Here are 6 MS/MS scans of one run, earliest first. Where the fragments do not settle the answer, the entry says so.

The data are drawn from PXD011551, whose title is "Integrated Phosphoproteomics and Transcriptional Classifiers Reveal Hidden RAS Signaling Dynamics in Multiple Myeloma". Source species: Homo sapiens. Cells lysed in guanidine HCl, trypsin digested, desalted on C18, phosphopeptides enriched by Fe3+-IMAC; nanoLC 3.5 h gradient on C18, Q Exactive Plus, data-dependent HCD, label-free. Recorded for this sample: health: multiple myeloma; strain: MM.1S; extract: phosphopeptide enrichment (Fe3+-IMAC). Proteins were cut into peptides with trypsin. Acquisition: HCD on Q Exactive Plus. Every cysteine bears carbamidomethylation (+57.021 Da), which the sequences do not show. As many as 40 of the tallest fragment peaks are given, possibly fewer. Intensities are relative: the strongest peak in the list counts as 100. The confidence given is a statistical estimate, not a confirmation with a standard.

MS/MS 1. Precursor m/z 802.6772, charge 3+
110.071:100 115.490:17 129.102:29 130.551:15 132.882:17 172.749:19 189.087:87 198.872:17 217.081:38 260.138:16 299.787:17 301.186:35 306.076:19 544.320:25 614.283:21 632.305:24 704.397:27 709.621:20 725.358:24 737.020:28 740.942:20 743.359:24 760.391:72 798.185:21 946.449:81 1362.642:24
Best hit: SESHRKS(+79.97)LGS(+79.97)TEGESESRPGK selected as M+1 (less likely, 35%) / SES(+79.97)HRKS(+79.97)LGSTEGESESRPGK selected as M+1 (less likely, 15%) / SES(+79.97)HRKSLGS(+79.97)TEGESESRPGK selected as M+1 (less likely, 15%) / SESHRKS(+79.97)LGST(+79.97)EGESESRPGK selected as M+1 (less likely, 10%)
The site of the modification is ambiguous.
Matched peaks, taking the likeliest candidate: immonium H 110.071 | y1-H2O 129.102 | a2 189.087 | b2 217.081 | y3 301.186 | y5 544.320 | b6 725.358 | y7-NH3 743.359 | y7 760.391 | y9 946.449

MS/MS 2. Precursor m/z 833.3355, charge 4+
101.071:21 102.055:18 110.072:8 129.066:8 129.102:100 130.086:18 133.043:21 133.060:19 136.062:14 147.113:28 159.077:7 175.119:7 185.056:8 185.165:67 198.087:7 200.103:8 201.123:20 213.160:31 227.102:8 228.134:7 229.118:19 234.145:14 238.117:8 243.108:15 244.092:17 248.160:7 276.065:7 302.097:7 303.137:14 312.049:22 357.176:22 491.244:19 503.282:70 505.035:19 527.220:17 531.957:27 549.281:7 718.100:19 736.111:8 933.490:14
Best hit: GTGS(+79.97)GGQLQDLDCSSS(+79.97)DDEGAAQNSTKPSATK selected as M+1 (less likely, 10%) / GTGS(+79.97)GGQLQDLDCS(+79.97)SSDDEGAAQNSTKPSATK selected as M+1 (less likely, 10%) / GTGS(+79.97)GGQLQDLDCSS(+79.97)SDDEGAAQNSTKPSATK selected as M+1 (less likely, 10%)
The site of the modification is ambiguous.
Matched peaks, taking the likeliest candidate: immonium Q 101.071 | immonium E 102.055 | y1-H2O 129.102 | y1-NH3 130.086 | immonium C(cam) 133.043 | y1 147.113 | b2 159.077 | b3-H2O 198.087 | GAA internal 200.103 | GGQ internal 243.108 | y2 248.160 | DEG internal 302.097 | LQD internal 357.176 | y5 503.282 | b7-H3PO4 527.220 | y9 933.490

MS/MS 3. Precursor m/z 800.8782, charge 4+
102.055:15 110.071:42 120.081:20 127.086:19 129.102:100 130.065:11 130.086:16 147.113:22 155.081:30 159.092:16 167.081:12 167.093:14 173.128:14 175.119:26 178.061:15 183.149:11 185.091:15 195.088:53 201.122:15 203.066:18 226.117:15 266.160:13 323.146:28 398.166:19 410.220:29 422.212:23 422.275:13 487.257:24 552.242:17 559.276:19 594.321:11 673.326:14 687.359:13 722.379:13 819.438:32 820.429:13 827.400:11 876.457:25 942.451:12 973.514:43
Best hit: GHQVHKS(+79.97)WPLSISDSDSGLDPGPGAGDFKK selected as M+1 (less likely, 30%) / GHQVHKSWPLSIS(+79.97)DSDSGLDPGPGAGDFKK selected as M+1 (less likely, 15%) / GHQVHKSWPLS(+79.97)ISDSDSGLDPGPGAGDFKK selected as M+1 (less likely, 15%) / GHQVHKSWPLSISDS(+79.97)DSGLDPGPGAGDFKK selected as M+1 (less likely, 15%)
The site of the modification is ambiguous.
Matched peaks, taking the likeliest candidate: immonium H 110.071 | immonium F 120.081 | PG-CO internal 127.086 | y1-H2O 129.102 | y1-NH3 130.086 | y1 147.113 | PG internal 155.081 | immonium W 159.092 | a2 167.093 | LS-CO internal 173.128 | b2 195.088 | LS internal 201.122 | SD internal 203.066 | PGA internal 226.117 | HK internal 266.160 | b3 323.146 | PGAGD internal 398.166 | y8(2+) 410.220 | b4 422.212 | y3 422.275 | y10(2+) 487.257 | b5 559.276 | y5 594.321 | b6 687.359 | y7 722.379 | y8 819.438 | y9 876.457 | b8-H3PO4 942.451 | y10 973.514

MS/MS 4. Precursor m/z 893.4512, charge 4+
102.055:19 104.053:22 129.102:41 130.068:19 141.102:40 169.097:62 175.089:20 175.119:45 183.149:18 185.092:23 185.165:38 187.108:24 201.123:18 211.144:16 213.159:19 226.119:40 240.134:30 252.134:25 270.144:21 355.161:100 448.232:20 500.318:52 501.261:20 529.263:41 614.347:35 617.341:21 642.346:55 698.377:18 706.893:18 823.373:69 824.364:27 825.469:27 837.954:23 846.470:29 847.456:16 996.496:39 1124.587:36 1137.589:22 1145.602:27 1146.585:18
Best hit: LPSSSGLPAADVSPATAEEPLS(+79.97)PSTPTRRPPFTR selected as M+1 (highly likely, 85%)
Matched peaks: immonium E 102.055 | y1 175.119 | a2 183.149 | b2 211.144 | PAA internal 240.134 | y4-NH3(2+) 252.134 | PAT internal 270.144 | PAAD internal 355.161 | b6 529.263 | a7 614.347 | y5 617.341 | b7 642.346 | y12-NH3(2+) 698.377 | y12(2+) 706.893 | y15-H3PO4(2+) 846.470 | b11 996.496 | y21-H3PO4(2+) 1145.602

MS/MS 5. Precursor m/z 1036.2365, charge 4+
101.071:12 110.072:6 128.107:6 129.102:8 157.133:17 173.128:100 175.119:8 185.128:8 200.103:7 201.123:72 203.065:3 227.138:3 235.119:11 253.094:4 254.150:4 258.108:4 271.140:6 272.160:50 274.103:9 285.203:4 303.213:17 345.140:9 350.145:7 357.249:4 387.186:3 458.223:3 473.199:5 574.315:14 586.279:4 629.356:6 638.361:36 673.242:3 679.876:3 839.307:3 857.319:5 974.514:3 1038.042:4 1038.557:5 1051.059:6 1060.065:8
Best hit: TVAISDAAQLPHDYCTT(+79.97)PGGTLFSTT(+79.97)PGGTRIIYDRK selected as M+1 (less likely, 20%) / TVAIS(+79.97)DAAQLPHDYCTTPGGTLFSTT(+79.97)PGGTRIIYDRK selected as M+1 (less likely, 10%) / TVAISDAAQLPHDYCT(+79.97)TPGGTLFSTT(+79.97)PGGTRIIYDRK selected as M+1 (less likely, 5%)
The site of the modification is ambiguous.
Matched peaks, taking the likeliest candidate: immonium Q 101.071 | immonium H 110.072 | y1-H2O 129.102 | AI-CO internal 157.133 | a2 173.128 | AI internal 185.128 | AQ internal 200.103 | b2 201.123 | SD internal 203.065 | PH internal 235.119 | HD internal 253.094 | b3-H2O 254.150 | DAA internal 258.108 | AAQ internal 271.140 | b3 272.160 | SDA internal 274.103 | y2-H2O 285.203 | y2 303.213 | SDAA internal 345.140 | PHD internal 350.145 | AISD internal 387.186 | y11-H2O(2+) 629.356 | y11(2+) 638.361 | PHDYC internal 673.242 | y12-H3PO4(2+) 679.876 | y20-H3PO4(2+) 1060.065

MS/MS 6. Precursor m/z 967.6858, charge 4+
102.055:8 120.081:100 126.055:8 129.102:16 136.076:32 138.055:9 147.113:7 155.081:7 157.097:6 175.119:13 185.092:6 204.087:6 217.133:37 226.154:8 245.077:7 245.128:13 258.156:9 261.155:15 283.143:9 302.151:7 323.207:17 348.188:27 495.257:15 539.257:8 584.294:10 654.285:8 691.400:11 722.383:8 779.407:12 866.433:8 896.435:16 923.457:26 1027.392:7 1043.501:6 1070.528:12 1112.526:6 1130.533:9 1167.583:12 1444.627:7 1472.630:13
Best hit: RTPS(+79.97)DDEEDNLFAPPKLTDEDFSPFGSGGGLFSGGK selected as M+1 (more likely than not, 75%) / RT(+79.97)PSDDEEDNLFAPPKLTDEDFSPFGSGGGLFSGGK selected as M+1 (less likely, 10%)
The site of the modification is ambiguous.
Matched peaks, taking the likeliest candidate: immonium E 102.055 | immonium F 120.081 | y1-H2O 129.102 | y1 147.113 | SP-CO internal 157.097 | SP internal 185.092 | PF-CO internal 217.133 | PK internal 226.154 | DE internal 245.077 | PF internal 245.128 | b2 258.156 | y3 261.155 | PFG internal 302.151 | PPK internal 323.207 | y4 348.188 | y5 495.257 | b5-H3PO4 539.257 | y13(2+) 584.294 | b6-H3PO4 654.285 | y8 722.383 | y9 779.407 | y10 866.433 | y11 923.457 | b9-H3PO4 1027.392 | y21-NH3(2+) 1043.501 | y12 1070.528 | y13 1167.583 | b25(2+) 1472.630